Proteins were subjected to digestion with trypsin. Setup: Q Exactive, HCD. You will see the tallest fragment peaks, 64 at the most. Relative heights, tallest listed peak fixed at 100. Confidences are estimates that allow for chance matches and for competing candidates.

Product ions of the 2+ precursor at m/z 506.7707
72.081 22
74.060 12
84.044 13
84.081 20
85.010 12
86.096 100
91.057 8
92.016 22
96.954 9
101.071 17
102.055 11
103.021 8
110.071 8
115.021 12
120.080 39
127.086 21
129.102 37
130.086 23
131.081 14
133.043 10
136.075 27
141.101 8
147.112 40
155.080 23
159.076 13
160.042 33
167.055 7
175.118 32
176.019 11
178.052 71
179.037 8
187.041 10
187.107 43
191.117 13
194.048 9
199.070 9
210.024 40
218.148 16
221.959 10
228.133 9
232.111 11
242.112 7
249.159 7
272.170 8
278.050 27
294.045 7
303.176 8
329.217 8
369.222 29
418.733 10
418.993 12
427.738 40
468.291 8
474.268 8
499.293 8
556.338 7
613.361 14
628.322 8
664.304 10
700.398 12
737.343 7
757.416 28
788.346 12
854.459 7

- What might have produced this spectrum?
  TGPGSGPGALAK, probability 0.99

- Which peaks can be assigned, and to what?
  74.060 is a1 | 84.081 is K-NH3 immonium | 86.096 is L/I immonium | 129.102 is y1-H2O | 130.086 is y1-NH3 | 131.081 is a2 | 147.112 is y1 | 159.076 is b2 | 218.148 is y2 | 228.133 is a3 | 242.112 is int(PGS) | 418.733 is y10-H2O++ | 427.738 is y10++ | 556.338 is y6 | 613.361 is y7 | 664.304 is b9-H2O | 700.398 is y8 | 757.416 is y9 | 854.459 is y10

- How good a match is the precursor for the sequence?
  Theoretical m/z = 506.7747, thus error = -8.0 ppm.

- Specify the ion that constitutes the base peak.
  m/z 86.096 is labelled L/I immonium, which refers to the immonium ion of leucine or isoleucine.

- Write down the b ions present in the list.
  b2.